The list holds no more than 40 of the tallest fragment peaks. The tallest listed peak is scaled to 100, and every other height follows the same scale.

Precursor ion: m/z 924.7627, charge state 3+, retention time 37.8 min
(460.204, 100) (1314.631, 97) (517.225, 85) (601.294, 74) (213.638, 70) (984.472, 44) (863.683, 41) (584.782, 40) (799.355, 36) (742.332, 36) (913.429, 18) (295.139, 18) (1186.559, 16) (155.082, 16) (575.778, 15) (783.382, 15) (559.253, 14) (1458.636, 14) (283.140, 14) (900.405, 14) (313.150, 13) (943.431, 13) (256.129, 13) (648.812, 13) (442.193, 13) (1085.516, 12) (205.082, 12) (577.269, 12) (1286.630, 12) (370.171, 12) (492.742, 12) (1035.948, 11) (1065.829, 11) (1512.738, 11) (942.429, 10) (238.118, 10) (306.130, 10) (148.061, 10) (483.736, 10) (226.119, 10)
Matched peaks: 148.061 = y1 +E; 205.082 = y2 +G; 306.130 = y3 +T; 460.204 = y5 +PG; 517.225 = y6 +G; 742.332 = y8 +PQ; 799.355 = y9 +G; 900.405 = y10 +T; 1458.636 = y16; 601.294 = b5; 913.429 = b9; 984.472 = b10 +A; 492.742 = b10^2; 1085.516 = b11 +T; 1186.559 = b12 +T; 1314.631 = b13 +Q; 1512.738 = b15 +PT; 442.193 = y5-H2O; 483.736 = b10-H2O^2; 584.782 = b12-H2O^2; 648.812 = b13-H2O^2; 783.382 = b16-H2O^2; 1286.630 = a13; 155.082 = internal-PG; 226.119 = internal-QP; 238.118 = internal-TGP-H2O; 256.129 = internal-TGP; 283.140 = internal-GPQ; 313.150 = internal-PGGT; 559.253 = internal-PTAM(ox)AA
ID: SRVEEPGGTATTQPTAM(ox)AATGPQGPGTGE
Confidence in the match: 0.99
Lower-ranked matches: -
Modifications: oxidation on M17; Monoisotopic mass: 2771.2668 Da; Precursor error: -0.2 ppm; Matched intensity: 79%; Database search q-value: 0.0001; Taxon: Mus musculus; Precursor neutral mass: 2771.266 Da; Stretches of unproven order: S1-E5, P6-T9, P14-T15, A16-A19, P22-Q23, P25-G26

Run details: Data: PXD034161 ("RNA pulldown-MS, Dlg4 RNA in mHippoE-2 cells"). The sample under study is from Mus musculus. Recorded for this sample: strain: mHippoE-2; material: hippocampal cell line lysate; extract: RNA pulldown, streptavidin-agarose, biotin elution. The sample was digested using trypsin. Mass spectrometer: Q Exactive HF.